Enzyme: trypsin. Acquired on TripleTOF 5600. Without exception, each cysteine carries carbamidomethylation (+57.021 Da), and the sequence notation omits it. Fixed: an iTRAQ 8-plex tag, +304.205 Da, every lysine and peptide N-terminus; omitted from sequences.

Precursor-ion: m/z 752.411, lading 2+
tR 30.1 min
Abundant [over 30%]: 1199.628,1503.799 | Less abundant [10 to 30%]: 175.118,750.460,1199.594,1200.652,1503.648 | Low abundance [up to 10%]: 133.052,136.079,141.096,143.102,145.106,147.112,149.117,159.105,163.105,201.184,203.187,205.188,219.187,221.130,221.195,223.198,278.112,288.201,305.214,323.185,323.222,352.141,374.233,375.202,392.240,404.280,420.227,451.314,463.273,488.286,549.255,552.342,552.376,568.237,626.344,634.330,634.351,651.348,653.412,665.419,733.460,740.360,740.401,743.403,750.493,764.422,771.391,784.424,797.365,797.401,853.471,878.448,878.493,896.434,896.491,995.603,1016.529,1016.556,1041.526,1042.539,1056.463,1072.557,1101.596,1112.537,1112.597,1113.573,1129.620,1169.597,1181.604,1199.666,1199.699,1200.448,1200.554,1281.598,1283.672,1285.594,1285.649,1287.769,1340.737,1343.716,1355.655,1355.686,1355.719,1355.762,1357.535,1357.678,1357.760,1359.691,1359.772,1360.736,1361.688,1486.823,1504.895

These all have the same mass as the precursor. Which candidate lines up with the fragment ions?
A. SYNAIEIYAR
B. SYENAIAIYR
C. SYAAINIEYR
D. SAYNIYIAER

Choice D, SAYNIYIAER. b and y ions matched: 6 for A, 2 for B, 3 for C and 14 for D.

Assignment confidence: 0.99
Fragment assignments:
y1: 175.118
whole tag: 305.214
y3: 375.202
b1: 392.240
b2: 463.273
y4: 488.286
b3: 626.344
y5-NH3: 634.330
y5: 651.348
b4: 740.401
parent-H2O++: 743.403
y6: 764.422
b5: 853.471
b6: 1016.529
y8: 1041.526
b7-NH3: 1112.597
b7: 1129.620
b8: 1200.652
parent: 1503.799